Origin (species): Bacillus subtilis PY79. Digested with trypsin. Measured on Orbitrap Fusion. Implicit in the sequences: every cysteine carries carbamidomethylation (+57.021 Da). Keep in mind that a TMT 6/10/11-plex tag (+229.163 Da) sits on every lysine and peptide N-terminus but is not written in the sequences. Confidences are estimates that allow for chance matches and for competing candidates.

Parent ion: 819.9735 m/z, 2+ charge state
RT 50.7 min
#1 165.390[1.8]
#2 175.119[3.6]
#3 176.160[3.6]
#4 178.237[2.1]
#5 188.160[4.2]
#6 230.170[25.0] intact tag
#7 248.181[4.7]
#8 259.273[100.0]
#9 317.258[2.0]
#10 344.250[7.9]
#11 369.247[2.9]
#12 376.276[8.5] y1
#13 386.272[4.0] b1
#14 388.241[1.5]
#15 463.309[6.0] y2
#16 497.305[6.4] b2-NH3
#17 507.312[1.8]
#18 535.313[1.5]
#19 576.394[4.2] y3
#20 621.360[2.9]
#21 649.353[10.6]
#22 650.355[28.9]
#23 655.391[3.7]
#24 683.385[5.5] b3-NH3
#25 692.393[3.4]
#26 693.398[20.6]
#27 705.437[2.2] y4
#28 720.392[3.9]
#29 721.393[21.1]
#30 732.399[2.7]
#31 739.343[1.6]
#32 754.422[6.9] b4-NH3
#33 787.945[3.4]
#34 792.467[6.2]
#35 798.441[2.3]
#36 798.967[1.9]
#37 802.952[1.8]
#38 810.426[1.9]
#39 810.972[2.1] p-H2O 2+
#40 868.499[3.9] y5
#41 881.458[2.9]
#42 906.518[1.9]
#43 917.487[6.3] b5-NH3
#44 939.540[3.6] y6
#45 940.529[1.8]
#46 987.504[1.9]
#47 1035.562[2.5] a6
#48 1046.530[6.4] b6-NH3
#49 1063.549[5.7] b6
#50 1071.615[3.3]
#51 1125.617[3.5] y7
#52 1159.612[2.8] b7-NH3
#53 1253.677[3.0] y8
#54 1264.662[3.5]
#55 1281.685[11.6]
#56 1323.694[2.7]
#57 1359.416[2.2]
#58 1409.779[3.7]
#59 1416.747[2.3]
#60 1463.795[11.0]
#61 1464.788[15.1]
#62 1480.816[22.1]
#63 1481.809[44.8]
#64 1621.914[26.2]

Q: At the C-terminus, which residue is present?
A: Lysine (K).

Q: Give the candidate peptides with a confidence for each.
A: {"RQWAYELSK": "99%"}

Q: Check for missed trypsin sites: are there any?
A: Count: 1. Location: after R1.

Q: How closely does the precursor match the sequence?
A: Calculated m/z: 819.9720; error: +1.8 ppm.

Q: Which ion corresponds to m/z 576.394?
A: m/z 576.394 is y3: the last 3 residues (LSK), charge 1+.